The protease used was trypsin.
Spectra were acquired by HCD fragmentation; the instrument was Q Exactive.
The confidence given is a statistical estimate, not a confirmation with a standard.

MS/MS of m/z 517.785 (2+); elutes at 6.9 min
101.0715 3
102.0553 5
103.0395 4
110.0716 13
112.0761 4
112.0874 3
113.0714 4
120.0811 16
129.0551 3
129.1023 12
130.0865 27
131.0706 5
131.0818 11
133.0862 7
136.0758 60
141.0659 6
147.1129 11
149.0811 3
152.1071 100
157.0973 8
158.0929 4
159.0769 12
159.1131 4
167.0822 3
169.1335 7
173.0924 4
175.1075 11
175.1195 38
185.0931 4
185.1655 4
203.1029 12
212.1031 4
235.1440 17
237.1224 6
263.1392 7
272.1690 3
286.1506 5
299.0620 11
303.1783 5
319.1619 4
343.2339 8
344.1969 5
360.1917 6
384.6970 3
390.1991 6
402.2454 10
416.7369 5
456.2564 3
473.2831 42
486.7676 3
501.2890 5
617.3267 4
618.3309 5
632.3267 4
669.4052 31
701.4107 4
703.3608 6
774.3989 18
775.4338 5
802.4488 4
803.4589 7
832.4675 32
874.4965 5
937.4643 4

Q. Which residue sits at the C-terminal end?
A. Arginine, written R.

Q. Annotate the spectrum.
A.
y1 +R	175.1195
y2 +Q	303.1783
y3 +V	402.2454
y4 +A	473.2831
y5 +K[+68.0262]	669.4052
y6 +Y	832.4675
y6^2+	416.7369
b2 +TT	203.1029
y1-17	158.0929
y2-17	286.1506
y4-17	456.2564
b2-18	185.0931
a2	175.1075
immonium Q	101.0715
immonium R-17	112.0874
immonium Y	136.0758

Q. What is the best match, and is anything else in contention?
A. TTYK[+68.0262]AVQR (confidence 0.90)